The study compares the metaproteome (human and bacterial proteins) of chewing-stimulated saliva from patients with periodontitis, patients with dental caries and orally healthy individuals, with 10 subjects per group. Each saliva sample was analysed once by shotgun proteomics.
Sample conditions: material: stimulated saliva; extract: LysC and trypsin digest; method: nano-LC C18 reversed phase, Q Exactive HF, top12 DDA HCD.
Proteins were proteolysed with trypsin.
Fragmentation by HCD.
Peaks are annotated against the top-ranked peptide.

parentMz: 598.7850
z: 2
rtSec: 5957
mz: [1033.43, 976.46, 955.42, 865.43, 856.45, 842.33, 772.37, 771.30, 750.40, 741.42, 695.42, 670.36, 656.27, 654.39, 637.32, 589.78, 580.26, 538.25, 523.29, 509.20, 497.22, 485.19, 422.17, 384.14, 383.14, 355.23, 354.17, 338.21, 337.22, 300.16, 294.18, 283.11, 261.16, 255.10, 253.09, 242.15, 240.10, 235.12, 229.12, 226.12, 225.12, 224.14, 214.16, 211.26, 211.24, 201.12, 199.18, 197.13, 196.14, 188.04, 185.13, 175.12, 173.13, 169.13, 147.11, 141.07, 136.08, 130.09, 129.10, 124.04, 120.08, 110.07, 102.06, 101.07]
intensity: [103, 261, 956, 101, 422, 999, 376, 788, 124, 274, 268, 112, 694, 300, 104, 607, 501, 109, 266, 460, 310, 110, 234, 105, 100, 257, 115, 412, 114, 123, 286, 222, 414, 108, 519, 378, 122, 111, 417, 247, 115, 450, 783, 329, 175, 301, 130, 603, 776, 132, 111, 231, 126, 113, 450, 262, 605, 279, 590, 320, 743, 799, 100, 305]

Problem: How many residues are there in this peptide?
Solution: It has 10 residues.

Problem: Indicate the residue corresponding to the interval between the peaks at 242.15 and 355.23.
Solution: For a gap of 113.08, the match is leucine or isoleucine (L/I), with residue mass 113.08.

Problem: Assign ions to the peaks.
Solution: y7 842.33, y8 955.42, y6 771.30, a2 214.16, immonium F 120.08, y5 656.27, precursor-H2O^2+ 589.78, y1-H2O 129.10, y4 509.20, b2-H2O 224.14, y1 147.11, b3-NH3 338.21, b2 242.15, a1 101.07, y1-NH3 130.09, b5-H2O 523.29, b3 355.23, y3 422.17, int(LAD) 300.16, b2-NH3 225.12, b3-H2O 337.22, b6-H2O 670.36, int(LA) 185.13, b9-NH3 1033.43

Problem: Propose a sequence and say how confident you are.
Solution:
* QLLADFSC(cam)N(deam)K [almost certain, 99%]

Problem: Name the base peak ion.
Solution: At m/z 842.33 the ion is y7, which denotes the last 7 residues (ADFSCNK), charge 1+.

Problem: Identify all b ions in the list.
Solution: b2 and b3.

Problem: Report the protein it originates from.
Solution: Protein-glutamine gamma-glutamyltransferase E (TGM3, Q08188), residues 670 to 679.